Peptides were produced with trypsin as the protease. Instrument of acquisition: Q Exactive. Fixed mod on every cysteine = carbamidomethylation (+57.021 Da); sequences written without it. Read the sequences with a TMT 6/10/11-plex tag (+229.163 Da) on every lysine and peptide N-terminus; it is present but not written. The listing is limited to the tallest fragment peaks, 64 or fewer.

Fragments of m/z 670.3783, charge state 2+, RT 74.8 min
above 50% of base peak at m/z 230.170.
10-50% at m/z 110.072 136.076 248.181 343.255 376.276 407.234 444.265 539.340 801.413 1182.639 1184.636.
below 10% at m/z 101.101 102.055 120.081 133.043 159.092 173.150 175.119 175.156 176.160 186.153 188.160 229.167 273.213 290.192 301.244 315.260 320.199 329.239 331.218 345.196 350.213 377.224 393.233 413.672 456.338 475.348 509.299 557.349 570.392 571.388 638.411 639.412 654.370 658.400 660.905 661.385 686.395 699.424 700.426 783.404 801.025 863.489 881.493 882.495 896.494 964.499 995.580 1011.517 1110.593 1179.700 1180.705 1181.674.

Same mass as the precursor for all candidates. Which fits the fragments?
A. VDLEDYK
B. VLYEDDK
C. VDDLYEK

A fits best. Matches among the b and y ions: 12 for A, 4 for B and 6 for C.

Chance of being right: 99%
Annotation: immonium E (102.06); immonium Y (136.08); cleaved tag (230.17); a1 (301.24); b1 (329.24); y1 (376.28); b2 (444.27); y2 (539.34); b3 (557.35); y3 (654.37); a4 (658.40); prec-H2O²⁺ (661.39); b4 (686.40); y4 (783.40); b5 (801.41); y5 (896.49); b6 (964.50); y6 (1011.52)